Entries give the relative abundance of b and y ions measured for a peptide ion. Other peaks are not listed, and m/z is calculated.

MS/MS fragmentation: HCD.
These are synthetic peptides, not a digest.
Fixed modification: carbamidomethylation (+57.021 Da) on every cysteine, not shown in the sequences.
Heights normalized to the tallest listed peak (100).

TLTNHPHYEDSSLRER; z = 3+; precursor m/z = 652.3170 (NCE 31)
    175.119,5.0 (y1)
    215.139,9.0 (b2)
    374.209,24.0 (y6++)
    430.230,1.0 (b4)
    431.723,5.0 (y7++)
    547.257,5.0 (b9++)
    567.289,8.0 (b5)
    577.775,4.0 (y9++)
    646.305,28.0 (y10++)
    694.831,100.0 (y11++)
    747.411,5.0 (y6)
    763.361,15.0 (y12++)
    820.382,17.0 (y13++)
    870.906,43.0 (y14++)
    890.916,3.0 (b15++)
    927.448,1.0 (y15++)
    991.480,3.0 (y8)
    1208.533,3.0 (b10)

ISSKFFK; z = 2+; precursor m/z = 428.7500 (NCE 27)
    147.113,11.0 (y1)
    201.123,17.0 (b2)
    294.181,7.0 (y2)
    328.692,4.0 (y5++)
    372.208,27.0 (y6++)
    441.250,14.0 (y3)
    563.319,3.0 (b5)
    569.345,6.0 (y4)
    656.377,42.0 (y5)
    710.387,5.0 (b6)
    743.409,100.0 (y6)

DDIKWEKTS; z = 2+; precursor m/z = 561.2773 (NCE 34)
    106.050,42.0 (y1)
    207.098,100.0 (y2)
    231.061,62.0 (b2)
    335.193,48.0 (y3)
    344.145,23.0 (b3)
    389.708,38.0 (y6++)
    446.250,74.0 (y7++)
    458.232,6.0 (b7++)
    464.235,25.0 (y4)
    472.240,18.0 (b4)
    503.764,22.0 (y8++)
    508.756,73.0 (b8++)
    650.314,70.0 (y5)
    658.320,34.0 (b5)
    778.409,61.0 (y6)
    787.362,41.0 (b6)
    891.493,8.0 (y7)
    915.457,16.0 (b7)

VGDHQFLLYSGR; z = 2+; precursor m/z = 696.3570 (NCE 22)
    175.119,7.0 (y1)
    232.140,10.0 (y2)
    319.172,30.0 (y3)
    409.183,44.0 (b4)
    482.236,49.0 (y4)
    537.242,61.0 (b5)
    560.799,100.0 (y9++)
    595.320,38.0 (y5)
    618.312,28.0 (y10++)
    646.823,39.0 (y11++)
    684.310,36.0 (b6)
    708.404,48.0 (y6)
    797.394,33.0 (b7)
    855.472,66.0 (y7)
    910.478,31.0 (b8)
    983.531,52.0 (y8)
    1073.542,17.0 (b9)
    1120.590,3.0 (y9)
    1160.573,5.0 (b10)

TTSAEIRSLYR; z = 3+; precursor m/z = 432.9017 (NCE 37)
    175.119,38.0 (y1)
    203.103,14.0 (b2)
    338.182,8.0 (y2)
    347.703,4.0 (y5++)
    404.245,67.0 (y6++)
    451.266,8.0 (y3)
    468.767,15.0 (y7++)
    504.285,26.0 (y8++)
    538.298,32.0 (y4)
    547.801,100.0 (y9++)
    598.325,26.0 (y10++)

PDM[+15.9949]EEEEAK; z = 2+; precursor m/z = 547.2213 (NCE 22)
    147.113,38.0 (y1)
    213.087,58.0 (b2)
    218.150,100.0 (y2)
    347.193,15.0 (y3)
    360.122,22.0 (b3)
    441.181,14.0 (y7++)
    476.235,13.0 (y4)
    734.320,41.0 (y6)
    747.250,18.0 (b6)
    876.293,96.0 (b7)
    881.356,65.0 (y7)
    947.330,19.0 (b8)
    996.383,73.0 (y8)

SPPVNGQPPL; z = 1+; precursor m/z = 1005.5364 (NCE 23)
    326.207,28.0 (y3)
    381.213,1.0 (b4)
    454.266,2.0 (y4)
    495.256,5.0 (b5)
    552.278,3.0 (b6)
    625.330,1.0 (y6)
    680.336,100.0 (b7)
    777.389,8.0 (b8)
    821.452,7.0 (y8)
    874.442,1.0 (b9)
    918.504,3.0 (y9)

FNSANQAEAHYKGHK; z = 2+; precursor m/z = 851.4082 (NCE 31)
    147.113,16.0 (y1)
    262.119,55.0 (b2)
    284.172,18.0 (y2)
    341.193,66.0 (y3)
    349.151,30.0 (b3)
    469.288,26.0 (y4)
    534.231,19.0 (b5)
    632.352,44.0 (y5)
    641.818,34.0 (y11++)
    677.337,36.0 (y12++)
    720.853,77.0 (y13++)
    769.410,51.0 (y6)
    777.874,30.0 (y14++)
    778.355,66.0 (b14++)
    840.448,76.0 (y7)
    969.490,55.0 (y8)
    1040.527,100.0 (y9)
    1070.465,36.0 (b10)
    1168.586,23.0 (y10)
    1282.629,54.0 (y11)
    1361.623,31.0 (b12)
    1440.698,16.0 (y13)

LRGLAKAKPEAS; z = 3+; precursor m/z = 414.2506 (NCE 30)
    106.050,69.0 (y1)
    177.087,26.0 (y2)
    270.192,9.0 (b2)
    320.219,4.0 (b6++)
    327.214,9.0 (b3)
    355.737,18.0 (b7++)
    365.708,7.0 (y7++)
    403.182,55.0 (y4)
    419.785,34.0 (b8++)
    440.298,47.0 (b4)
    468.311,7.0 (b9++)
    511.335,100.0 (b5)
    531.277,14.0 (y5)
    532.832,57.0 (b10++)
    568.351,77.0 (b11++)
    602.314,43.0 (y6)
    639.430,18.0 (b6)
    710.467,14.0 (b7)
    730.409,9.0 (y7)
    838.562,20.0 (b8)

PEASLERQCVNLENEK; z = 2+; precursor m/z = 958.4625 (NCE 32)
    147.113,31.0 (y1)
    227.103,53.0 (b2)
    276.155,37.0 (y2)
    298.140,33.0 (b3)
    385.172,11.0 (b4)
    390.198,88.0 (y3)
    519.241,51.0 (y4)
    536.248,17.0 (b9++)
    585.782,11.0 (b10++)
    627.298,9.0 (b6)
    632.325,28.0 (y5)
    642.804,97.0 (b11++)
    699.346,45.0 (b12++)
    746.368,34.0 (y6)
    763.867,38.0 (b13++)
    783.400,15.0 (b7)
    820.888,13.0 (b14++)
    845.415,73.0 (y14++)
    885.410,29.0 (b15++)
    909.936,14.0 (y15++)
    911.458,14.0 (b8)
    1071.489,30.0 (b9)
    1170.557,55.0 (b10)
    1284.600,70.0 (b11)
    1397.684,44.0 (b12)
    1526.727,100.0 (b13)
    1640.770,16.0 (b14)
    1769.812,12.0 (b15)